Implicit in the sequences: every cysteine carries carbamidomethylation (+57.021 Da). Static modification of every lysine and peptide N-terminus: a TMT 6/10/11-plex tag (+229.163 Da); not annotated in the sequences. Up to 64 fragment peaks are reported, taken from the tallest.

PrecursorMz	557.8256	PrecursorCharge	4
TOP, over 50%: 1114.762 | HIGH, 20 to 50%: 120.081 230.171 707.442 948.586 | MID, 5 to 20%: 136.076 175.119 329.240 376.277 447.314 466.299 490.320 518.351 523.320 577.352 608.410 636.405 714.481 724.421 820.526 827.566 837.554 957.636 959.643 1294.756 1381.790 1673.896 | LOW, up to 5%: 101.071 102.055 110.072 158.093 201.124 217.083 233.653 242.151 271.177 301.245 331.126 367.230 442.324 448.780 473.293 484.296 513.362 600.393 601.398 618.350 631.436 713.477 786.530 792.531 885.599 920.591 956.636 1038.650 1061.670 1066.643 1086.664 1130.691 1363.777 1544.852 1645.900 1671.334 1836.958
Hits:
1. VHGLALQISENLFSNK (confident)
Modifications: only the fixed ones | Elemental formula: C95[13C]8H168N24[15N]2O28 | Calculated monoisotopic mass: 2227.2730 Da | Mass error: +0.1 ppm | Matched intensity: 47% | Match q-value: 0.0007 | Precursor neutral mass: 2227.273 Da | Order not fixed by the main ion series: S9-L12
Ion assignments:
y1 376.277
y2 490.320
y3 577.352
y4 724.421
b1 329.240
b2 466.299
b2(2+) 233.653
b3 523.320
b4 636.405
b5 707.442
b6 820.526
b7 948.586
b8 1061.670
y2-NH3 473.293
b9-H2O 1130.691
a1 301.245
a4 608.410
a6 792.531
a7 920.591
internal-GLA 242.151
internal-SEN 331.126
imm Q 101.071
imm E 102.055
imm H 110.072
imm F 120.081
tag ion 230.171

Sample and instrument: The sample is from Homo sapiens. Experimental condition: strain: iPSC line with NKX2-1 GFP and SFTPC tdTomato reporters; material: iPSC-derived alveolar epithelial type 2 cells; genotype: doxycycline-inducible KRAS G12D in AAVS1; extract: whole proteome; tmt mix: doxycycline vs vehicle. For digestion, trypsin was used. What were the spectra measured on? Q Exactive HF-X. Peaks come from MaxQuant's processed lists, in which most multiply charged fragments are given as 1+.